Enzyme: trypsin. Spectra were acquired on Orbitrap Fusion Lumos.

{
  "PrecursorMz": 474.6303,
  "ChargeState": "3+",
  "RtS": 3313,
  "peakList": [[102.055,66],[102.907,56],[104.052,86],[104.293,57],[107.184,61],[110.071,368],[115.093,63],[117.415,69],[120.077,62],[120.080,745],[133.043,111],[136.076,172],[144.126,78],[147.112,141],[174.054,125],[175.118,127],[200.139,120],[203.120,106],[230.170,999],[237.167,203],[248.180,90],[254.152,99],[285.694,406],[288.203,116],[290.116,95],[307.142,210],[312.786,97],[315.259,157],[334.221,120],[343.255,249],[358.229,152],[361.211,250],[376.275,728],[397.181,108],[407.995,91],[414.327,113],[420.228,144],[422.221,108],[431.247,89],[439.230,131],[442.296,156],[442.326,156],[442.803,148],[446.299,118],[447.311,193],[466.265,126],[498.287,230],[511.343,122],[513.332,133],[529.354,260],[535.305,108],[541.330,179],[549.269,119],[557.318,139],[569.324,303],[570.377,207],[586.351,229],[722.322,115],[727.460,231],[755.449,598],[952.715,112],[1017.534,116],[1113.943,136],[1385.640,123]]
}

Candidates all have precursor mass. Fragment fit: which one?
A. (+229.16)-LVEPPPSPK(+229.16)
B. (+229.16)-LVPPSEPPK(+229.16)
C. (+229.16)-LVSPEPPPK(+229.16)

Answer: C
Ion matches (b and y): 4 for A, 6 for B and 9 for C.

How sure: 0.99
Labelled peaks:
376.275,y1
237.167,y2 2+
570.377,y3
285.694,y3 2+
334.221,y4 2+
343.255,b1
442.326,b2
529.354,b3
755.449,b5
511.343,b3-H2O
315.259,a1
414.327,a2
102.055,Imm-E
230.170,intact tag